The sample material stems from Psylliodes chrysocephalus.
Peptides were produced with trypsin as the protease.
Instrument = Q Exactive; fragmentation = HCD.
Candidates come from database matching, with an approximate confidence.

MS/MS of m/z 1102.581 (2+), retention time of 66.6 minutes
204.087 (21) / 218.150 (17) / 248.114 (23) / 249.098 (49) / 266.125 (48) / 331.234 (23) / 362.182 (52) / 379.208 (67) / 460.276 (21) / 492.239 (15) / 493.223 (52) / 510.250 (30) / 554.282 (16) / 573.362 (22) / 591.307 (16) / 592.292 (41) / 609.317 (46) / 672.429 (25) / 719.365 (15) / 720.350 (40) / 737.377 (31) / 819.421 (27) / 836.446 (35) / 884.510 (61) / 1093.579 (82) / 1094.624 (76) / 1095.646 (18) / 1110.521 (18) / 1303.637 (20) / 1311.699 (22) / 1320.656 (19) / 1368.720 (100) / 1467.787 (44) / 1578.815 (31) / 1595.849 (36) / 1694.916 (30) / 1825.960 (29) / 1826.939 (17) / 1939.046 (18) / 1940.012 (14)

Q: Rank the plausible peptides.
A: QHLMVQVGGC[Carbamidomethyl]PLPDVLELAK, 0.99

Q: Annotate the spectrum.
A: y2 = 218.15 | b2-H2O = 248.11 | b2-NH3 = 249.10 | b2 = 266.13 | y3 = 331.23 | b3-NH3 = 362.18 | b3 = 379.21 | y4 = 460.28 | b4-H2O = 492.24 | b4-NH3 = 493.22 | b4 = 510.25 | internal PDVLE = 554.28 | y5 = 573.36 | b5-H2O = 591.31 | b5-NH3 = 592.29 | b5 = 609.32 | y6 = 672.43 | b6-H2O = 719.37 | b6-NH3 = 720.35 | b6 = 737.38 | b7-NH3 = 819.42 | b7 = 836.45 | y8 = 884.51 | parent-H2O++ = 1093.58 | b10 = 1110.52 | b12-NH3 = 1303.64 | y12 = 1311.70 | b12 = 1320.66 | y13 = 1368.72 | y14 = 1467.79 | y15-NH3 = 1578.82 | y15 = 1595.85 | y16 = 1694.92 | y17 = 1825.96 | y18 = 1939.05

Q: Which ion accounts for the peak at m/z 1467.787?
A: m/z 1467.787 corresponds to y14, i.e. the last 14 residues (VGGCPLPDVLELAK), charge 1+.

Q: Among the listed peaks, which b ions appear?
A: b2, b3, b4, b5, b6, b7, b10 and b12.

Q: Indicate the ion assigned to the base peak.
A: Peak at m/z 1368.720, assigned y13: the last 13 residues (GGCPLPDVLELAK), charge 1+.